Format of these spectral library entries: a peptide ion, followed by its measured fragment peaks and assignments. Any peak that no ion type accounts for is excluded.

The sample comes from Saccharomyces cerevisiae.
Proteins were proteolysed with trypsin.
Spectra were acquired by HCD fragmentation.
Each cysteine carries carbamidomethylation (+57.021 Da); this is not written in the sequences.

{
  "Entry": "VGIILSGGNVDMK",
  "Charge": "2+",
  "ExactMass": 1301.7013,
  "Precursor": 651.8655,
  "ions": [[129.10,36,"a2"],[130.09,8,"y1-17"],[147.11,22,"y1"],[242.19,10,"a3"],[270.18,67,"b3"],[278.16,14,"y2"],[284.20,16,"GII internal"],[355.27,27,"a4"],[383.27,23,"b4"],[393.18,17,"y3"],[397.28,7,"GIIL internal"],[663.32,8,"y6"],[720.34,40,"y7"],[807.37,100,"y8"],[920.46,82,"y9"],[1033.54,32,"y10"]]
}
Match probability: 99%

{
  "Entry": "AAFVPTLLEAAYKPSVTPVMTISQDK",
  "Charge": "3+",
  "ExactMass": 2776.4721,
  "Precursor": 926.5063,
  "ions": [[120.08,54,"immonium F"],[129.10,15,"y1-18"],[136.08,12,"immonium Y"],[147.11,8,"y1"],[197.13,5,"VP internal"],[201.12,8,"VT internal"],[207.11,11,"AY-28 internal"],[219.15,13,"FV-28 internal"],[235.11,4,"AY internal"],[247.15,6,"FV internal"],[290.15,63,"b3"],[361.23,15,"a4"],[389.22,9,"b4"],[430.23,4,"TISQ internal"],[477.23,8,"y4"],[554.32,7,"PTLLE internal"],[625.36,10,"PTLLEA internal"],[918.49,7,"y17^2+"],[983.01,8,"y18^2+"],[1018.53,19,"y9"],[1039.55,9,"y19^2+"],[1119.58,6,"y10"],[1195.15,100,"y22^2+"],[1244.68,7,"y23^2+"],[1305.67,5,"y12"],[1402.73,37,"y13"],[1530.83,5,"y14"],[1693.89,6,"y15"]]
}
Match probability: 99%